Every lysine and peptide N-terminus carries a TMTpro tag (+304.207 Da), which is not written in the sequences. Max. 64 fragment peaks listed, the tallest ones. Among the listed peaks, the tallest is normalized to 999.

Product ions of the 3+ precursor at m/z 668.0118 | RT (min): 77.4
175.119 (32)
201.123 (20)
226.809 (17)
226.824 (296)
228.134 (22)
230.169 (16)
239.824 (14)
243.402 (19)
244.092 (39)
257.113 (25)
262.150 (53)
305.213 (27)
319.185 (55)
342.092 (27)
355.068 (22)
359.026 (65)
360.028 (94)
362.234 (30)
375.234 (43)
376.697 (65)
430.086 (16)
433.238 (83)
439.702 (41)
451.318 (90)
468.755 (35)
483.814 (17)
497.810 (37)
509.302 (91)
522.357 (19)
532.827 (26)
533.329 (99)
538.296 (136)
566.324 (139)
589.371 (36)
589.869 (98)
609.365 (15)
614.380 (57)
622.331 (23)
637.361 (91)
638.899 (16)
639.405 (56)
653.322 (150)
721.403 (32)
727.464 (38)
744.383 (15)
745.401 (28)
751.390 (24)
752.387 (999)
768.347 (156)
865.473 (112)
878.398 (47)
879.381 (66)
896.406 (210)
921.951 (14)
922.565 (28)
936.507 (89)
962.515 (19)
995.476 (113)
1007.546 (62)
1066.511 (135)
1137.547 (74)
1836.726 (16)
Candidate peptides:
1. GFGADLAAVQDDYISR - 99%
Modified residues: only the fixed ones; Mass error: +0.4 ppm; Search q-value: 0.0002; Residues whose order the peaks leave open: none
Marked peaks:
- y1, 175.119
- y2, 262.150
- y3, 375.234
- y4, 538.296
- y5, 653.322
- y6, 768.347
- y7, 896.406
- y8, 995.476
- y9, 1066.511
- y10, 1137.547
- b1, 362.234
- b2, 509.302
- b3, 566.324
- b4, 637.361
- b5, 752.387
- b6, 865.473
- b7, 936.507
- b8, 1007.546
- y7-H2O, 878.398
- y7-NH3, 879.381
- y7-H2O²⁺, 439.702
- a4, 609.365
- int. IS, 201.123
- int. VQ, 228.134
- int. QD, 244.092
- cleaved tag, 305.213

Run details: Protein cleavage by trypsin. The instrument was Orbitrap Fusion Lumos.